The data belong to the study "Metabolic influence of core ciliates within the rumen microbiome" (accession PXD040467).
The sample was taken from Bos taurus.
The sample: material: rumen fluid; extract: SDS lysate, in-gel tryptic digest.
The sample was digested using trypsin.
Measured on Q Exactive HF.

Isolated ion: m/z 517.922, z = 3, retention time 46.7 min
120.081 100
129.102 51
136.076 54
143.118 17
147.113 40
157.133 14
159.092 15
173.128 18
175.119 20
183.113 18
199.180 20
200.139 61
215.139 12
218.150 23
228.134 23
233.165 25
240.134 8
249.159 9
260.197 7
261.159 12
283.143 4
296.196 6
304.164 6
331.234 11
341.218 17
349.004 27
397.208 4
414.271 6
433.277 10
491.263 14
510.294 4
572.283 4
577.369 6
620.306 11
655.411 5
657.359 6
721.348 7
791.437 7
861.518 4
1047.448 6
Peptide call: NLLFNDNTEC[+57.0215]LAK [secure]
Modifications: carbamidomethylation on C10; Molecular formula: C66H106N18O23S; Calculated monoisotopic mass: 1550.7399 Da; Residues the ladder does not order: N1-L2, F4-N7
Peak annotations: 120.081 imm(F) | 200.139 a(2) | 129.102 y(1)-H2O | 147.113 y(1) | 233.165 LF-CO internal | 218.150 y(2) | 228.134 b(2) | 341.218 b(3) | 491.263 y(4) | 261.159 LF internal | 620.306 y(5) | 331.234 y(3) | 721.348 y(6) | 1047.448 y(9)-NH3